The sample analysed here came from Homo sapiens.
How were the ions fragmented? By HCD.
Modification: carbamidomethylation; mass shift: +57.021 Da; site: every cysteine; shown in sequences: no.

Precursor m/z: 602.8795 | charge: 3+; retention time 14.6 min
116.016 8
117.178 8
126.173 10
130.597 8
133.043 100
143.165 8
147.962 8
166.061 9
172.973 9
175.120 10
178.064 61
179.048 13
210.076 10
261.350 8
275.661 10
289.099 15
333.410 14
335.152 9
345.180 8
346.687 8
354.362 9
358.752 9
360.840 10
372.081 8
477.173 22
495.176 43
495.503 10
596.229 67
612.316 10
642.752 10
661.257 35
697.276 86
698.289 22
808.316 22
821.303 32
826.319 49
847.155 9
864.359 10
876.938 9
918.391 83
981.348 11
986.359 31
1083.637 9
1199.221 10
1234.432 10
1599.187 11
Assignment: no reliable match